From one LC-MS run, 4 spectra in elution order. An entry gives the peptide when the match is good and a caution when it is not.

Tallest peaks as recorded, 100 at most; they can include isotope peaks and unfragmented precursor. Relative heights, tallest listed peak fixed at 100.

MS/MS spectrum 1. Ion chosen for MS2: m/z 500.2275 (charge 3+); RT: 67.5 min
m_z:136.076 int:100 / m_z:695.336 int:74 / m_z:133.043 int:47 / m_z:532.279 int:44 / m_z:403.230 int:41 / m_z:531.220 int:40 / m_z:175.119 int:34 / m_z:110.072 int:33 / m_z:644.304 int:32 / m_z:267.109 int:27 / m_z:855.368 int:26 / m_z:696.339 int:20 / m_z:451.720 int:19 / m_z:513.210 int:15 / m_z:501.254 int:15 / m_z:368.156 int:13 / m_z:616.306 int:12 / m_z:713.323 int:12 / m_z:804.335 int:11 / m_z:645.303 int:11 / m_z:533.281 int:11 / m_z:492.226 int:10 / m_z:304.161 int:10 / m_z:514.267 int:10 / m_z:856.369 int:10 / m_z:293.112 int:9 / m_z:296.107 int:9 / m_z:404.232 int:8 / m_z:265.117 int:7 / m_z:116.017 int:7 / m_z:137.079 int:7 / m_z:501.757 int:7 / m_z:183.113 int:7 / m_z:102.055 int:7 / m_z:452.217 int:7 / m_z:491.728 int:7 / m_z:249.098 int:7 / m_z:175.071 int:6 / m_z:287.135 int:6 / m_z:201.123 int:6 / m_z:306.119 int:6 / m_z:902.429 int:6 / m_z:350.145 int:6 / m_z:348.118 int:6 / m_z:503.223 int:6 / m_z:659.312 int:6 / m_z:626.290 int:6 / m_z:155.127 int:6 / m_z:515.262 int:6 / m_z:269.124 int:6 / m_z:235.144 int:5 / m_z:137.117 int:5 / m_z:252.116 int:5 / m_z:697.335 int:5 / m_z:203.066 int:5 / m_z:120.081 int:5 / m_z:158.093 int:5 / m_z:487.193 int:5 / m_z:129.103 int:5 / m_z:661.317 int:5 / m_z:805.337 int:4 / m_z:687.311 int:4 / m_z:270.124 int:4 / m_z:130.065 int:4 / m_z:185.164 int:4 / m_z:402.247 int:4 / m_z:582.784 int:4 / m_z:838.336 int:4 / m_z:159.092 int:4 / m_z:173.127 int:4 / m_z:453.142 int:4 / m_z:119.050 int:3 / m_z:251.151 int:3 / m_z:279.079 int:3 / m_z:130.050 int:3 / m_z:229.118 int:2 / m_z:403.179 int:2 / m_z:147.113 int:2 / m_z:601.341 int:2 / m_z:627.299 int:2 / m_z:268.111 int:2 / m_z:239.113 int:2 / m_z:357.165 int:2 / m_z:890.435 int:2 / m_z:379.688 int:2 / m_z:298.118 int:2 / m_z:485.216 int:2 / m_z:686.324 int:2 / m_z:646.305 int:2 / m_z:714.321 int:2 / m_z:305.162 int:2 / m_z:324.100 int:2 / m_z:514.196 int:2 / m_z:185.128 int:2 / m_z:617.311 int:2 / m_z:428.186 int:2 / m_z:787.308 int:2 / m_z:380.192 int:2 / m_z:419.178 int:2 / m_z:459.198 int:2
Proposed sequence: HETYLC(cam)YEVER (confidence 99%)
Mods: carbamidomethylation on C6
Elemental formula: C65H95N17O22S
Theoretical neutral mass: 1497.6558 Da
Explained intensity: 69%
Protein match: DNA dC->dU-editing enzyme APOBEC-3G (APOBEC3G, Q9HC16)
Assignments:
Imm-Y 136.076
y5 695.336
Imm-C(cam) 133.043
y3 403.230
b4 531.220
y1 175.119
Imm-H 110.072
b5 644.304
b2 267.109
y6 855.368
y5+i 696.339
b4-18 513.210
b3 368.156
a5 616.306
b6 804.335
b5+i 645.303
y2 304.161
y4-18 514.267
y6+i 856.369
int. YE 293.112
int. C(cam)Y-28 296.107
y3+i 404.232
int. TY 265.117
Imm-Y+i 137.079
Imm-E 102.055
b2-18 249.098
y2-17 287.135
int. EV-28 201.123
b3-18 350.145
a4 503.223
b5-18 626.290
y1-17 158.093
b6+i 805.337
y6-17 838.336
int. C(cam)YE 453.142
int. EV 229.118
b5-18+i 627.299
b2+i 268.111
a2 239.113
b5+2i 646.305
y2+i 305.162
int. C(cam)Y 324.100
a5+i 617.311
y6^2 428.186
y6-18^2 419.178

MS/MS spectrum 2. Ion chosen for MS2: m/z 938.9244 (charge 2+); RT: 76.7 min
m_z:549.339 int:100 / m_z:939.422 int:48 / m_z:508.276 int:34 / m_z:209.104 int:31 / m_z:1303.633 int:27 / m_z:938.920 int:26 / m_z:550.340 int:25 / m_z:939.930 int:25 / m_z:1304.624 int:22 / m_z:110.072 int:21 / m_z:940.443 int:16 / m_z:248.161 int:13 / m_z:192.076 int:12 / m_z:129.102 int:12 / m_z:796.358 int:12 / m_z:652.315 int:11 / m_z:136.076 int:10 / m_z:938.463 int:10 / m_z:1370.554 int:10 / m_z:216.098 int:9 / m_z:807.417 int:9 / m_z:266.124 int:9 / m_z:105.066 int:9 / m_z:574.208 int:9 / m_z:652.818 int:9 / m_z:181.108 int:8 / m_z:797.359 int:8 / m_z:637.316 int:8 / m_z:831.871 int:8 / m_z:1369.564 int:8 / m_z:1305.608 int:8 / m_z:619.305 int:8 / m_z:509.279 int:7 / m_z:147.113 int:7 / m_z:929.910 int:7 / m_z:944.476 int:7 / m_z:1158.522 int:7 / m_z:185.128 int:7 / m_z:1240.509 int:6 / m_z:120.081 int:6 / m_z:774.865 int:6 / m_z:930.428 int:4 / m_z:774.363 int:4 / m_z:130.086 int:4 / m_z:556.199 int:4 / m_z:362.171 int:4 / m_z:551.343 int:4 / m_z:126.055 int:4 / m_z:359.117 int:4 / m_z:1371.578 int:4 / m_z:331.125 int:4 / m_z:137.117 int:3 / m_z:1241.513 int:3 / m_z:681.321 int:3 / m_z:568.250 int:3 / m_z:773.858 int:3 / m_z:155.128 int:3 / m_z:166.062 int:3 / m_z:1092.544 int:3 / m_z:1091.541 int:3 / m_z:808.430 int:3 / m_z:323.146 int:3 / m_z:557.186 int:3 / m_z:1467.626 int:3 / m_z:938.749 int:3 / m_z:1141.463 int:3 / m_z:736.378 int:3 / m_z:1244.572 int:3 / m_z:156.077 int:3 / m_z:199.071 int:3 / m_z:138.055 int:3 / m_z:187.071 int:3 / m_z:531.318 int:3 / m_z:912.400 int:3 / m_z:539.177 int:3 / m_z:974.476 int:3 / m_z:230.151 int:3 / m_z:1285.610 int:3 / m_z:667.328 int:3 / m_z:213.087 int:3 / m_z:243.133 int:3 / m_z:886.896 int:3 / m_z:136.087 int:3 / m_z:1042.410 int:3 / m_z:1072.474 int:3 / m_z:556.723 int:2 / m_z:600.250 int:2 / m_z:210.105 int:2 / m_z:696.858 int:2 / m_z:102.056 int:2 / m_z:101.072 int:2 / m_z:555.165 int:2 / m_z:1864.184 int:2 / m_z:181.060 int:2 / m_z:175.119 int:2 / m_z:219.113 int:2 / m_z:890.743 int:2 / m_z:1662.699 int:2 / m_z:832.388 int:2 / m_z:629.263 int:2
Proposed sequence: SQN(deam)GGEPDFHAVEPYTK (confidence 98%)
Mods: deamidation on N3
Elemental formula: C82H117N21O30
Theoretical neutral mass: 1875.8275 Da
Explained intensity: 49%
Protein match: Signal transducer and activator of transcription 1-alpha/beta (STAT1, P42224)
Assignments:
prec^2+i 939.422
y4 508.276
y11 1303.633
prec^2 938.920
prec^2+2i 939.930
Imm-H 110.072
y2 248.161
y1-18 129.102
y11^2 652.315
Imm-Y 136.076
b2 216.098
y7 807.417
b6 574.208
y11^2+i 652.818
y5 637.316
b13 1369.564
y5-18 619.305
y4+i 509.279
y1 147.113
prec-18^2 929.910
y8 944.476
b12 1240.509
Imm-F 120.081
y14^2+2i 774.865
y14^2+i 774.363
y1-17 130.086
b6-18 556.199
int. PYT 362.171
int. N(deam)GGE 359.117
b3 331.125
b12+i 1241.513
int. PDFHA 568.250
y14^2 773.858
y9+i 1092.544
y9 1091.541
b6-17 557.186
b11 1141.463
y6 736.378
b2-17 199.071
y2-18 230.151
y11-18 1285.610
y16-17^2 886.896
Imm-E 102.056
Imm-Q 101.072

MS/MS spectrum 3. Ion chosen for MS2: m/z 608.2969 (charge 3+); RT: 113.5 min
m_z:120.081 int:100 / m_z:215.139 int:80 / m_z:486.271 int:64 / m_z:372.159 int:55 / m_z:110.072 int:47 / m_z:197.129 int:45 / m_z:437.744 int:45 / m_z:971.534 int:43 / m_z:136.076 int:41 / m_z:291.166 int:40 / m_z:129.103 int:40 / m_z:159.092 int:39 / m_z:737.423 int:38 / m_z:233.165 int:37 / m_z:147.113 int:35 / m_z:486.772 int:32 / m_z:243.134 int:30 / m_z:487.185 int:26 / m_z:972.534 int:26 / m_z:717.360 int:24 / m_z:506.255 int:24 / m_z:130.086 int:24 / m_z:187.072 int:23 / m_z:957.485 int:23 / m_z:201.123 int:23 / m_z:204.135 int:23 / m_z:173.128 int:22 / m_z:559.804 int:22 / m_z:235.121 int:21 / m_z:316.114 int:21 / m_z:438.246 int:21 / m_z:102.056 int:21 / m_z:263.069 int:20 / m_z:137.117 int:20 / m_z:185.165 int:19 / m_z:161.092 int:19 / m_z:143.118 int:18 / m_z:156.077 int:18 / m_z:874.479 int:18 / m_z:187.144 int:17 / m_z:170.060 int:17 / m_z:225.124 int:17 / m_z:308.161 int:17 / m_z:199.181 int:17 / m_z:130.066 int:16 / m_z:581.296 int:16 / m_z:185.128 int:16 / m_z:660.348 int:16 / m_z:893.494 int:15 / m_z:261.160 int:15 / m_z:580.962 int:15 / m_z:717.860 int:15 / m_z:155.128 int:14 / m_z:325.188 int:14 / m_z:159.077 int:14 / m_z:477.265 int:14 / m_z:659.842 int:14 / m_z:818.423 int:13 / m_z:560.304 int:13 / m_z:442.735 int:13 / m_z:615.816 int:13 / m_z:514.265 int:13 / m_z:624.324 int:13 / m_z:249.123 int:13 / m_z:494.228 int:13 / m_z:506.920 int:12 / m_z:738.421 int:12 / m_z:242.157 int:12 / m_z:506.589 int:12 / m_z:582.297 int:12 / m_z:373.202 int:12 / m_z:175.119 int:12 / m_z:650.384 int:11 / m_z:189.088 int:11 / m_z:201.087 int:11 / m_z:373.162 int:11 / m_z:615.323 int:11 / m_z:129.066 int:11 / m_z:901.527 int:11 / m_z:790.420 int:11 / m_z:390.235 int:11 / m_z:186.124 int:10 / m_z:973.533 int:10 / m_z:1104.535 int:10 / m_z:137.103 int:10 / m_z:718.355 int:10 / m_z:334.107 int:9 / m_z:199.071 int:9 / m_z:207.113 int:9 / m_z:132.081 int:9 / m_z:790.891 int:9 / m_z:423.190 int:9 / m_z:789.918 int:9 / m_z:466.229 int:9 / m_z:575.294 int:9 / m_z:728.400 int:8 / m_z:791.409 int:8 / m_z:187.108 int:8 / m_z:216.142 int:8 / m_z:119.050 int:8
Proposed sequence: ELM(ox)DAEFPHSFLVSGK (confidence 99%)
Mods: oxidation on M3
Elemental formula: C82H123N19O26S
Theoretical neutral mass: 1821.8607 Da
Explained intensity: 61%
Protein match: FYVE, RhoGEF and PH domain-containing protein 2 (FGD2, Q7Z6J4)
Assignments:
Imm-F 120.081
a2 215.139
y9^2 486.271
b3-18 372.159
Imm-H 110.072
y8^2 437.744
y9 971.534
y3 291.166
y1-18 129.103
y7 737.423
int. FL-28 233.165
y1 147.113
y9^2+i 486.772
b2 243.134
b4-18 487.185
y9+i 972.534
y13^2 717.360
y1-17 130.086
int. DA 187.072
y2 204.135
y10^2 559.804
int. PH 235.121
int. DAE 316.114
y8^2+i 438.246
a1 102.056
int. M(ox)D 263.069
y8 874.479
b2-18 225.124
y12^2+i 660.348
int. FL 261.160
y13^2+i 717.860
int. DA-28 159.077
y9-18^2 477.265
y12^2 659.842
y10^2+i 560.304
y11-17^2 615.816
y11^2 624.324
y7+i 738.421
y6 650.384
int. AE 201.087
b3-18+i 373.162
y11-18^2 615.323
y4 390.235
y2-18 186.124
y9+2i 973.533
y13^2+2i 718.355
int. M(ox)DA 334.107
y2-17 187.108
a2+i 216.142

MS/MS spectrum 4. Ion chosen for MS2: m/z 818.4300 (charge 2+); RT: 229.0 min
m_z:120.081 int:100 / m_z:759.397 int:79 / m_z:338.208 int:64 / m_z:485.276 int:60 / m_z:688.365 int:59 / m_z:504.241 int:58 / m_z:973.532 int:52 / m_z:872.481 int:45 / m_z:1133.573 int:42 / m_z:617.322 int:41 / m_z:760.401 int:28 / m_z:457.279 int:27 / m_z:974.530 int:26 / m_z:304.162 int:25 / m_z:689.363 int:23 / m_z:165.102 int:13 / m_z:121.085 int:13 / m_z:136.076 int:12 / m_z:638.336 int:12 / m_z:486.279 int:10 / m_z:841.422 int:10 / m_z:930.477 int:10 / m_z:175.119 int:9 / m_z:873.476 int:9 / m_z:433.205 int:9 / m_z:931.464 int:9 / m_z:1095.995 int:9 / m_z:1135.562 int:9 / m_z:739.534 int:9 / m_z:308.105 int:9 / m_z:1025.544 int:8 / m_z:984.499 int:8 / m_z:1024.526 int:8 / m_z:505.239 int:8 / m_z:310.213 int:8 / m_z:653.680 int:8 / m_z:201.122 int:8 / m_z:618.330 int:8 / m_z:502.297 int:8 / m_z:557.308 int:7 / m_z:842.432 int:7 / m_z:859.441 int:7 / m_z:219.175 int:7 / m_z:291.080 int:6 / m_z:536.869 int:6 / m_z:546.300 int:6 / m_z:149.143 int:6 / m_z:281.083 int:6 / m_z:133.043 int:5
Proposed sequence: Q(deam)LIFC(cam)TLAALAEER (confidence 65%); QLIFC(cam)TLAALAEER selected as M+1 (confidence 35%)
A deamidated peptide is hard to tell from a heavier isotope of the unmodified one.
Protein match: tRNA (guanine(27)-N(2))-dimethyltransferase (TRMT1L, Q7Z2T5)
Assignments under the best match:
Imm-F 120.081
y7 759.397
b3-18 338.208
b4-18 485.276
y6 688.365
y4 504.241
y9 973.532
y8 872.481
y10 1133.573
y5 617.322
y7+i 760.401
y9+i 974.530
y2 304.162
y6+i 689.363
Imm-F+i 121.085
b4-18+i 486.279
b8-18 930.477
y1 175.119
y3 433.205
b8-17 931.464
int. FC(cam) 308.105
y5+i 618.330
b7-18 859.441
Imm-C(cam) 133.043

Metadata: Taxon: Homo sapiens. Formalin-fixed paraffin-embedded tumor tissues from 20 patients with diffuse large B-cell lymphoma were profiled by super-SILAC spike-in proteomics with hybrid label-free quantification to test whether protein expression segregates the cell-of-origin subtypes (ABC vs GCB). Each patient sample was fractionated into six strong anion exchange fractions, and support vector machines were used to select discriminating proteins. Experimental condition: material: formalin-fixed paraffin-embedded tumor tissue; clinical group: diffuse large B-cell lymphoma; mixed: patient tumor and super-SILAC cell line standard; extract: tryptic peptides, strong anion exchange fractionation. Enzyme: trypsin. Fragmentation used: HCD.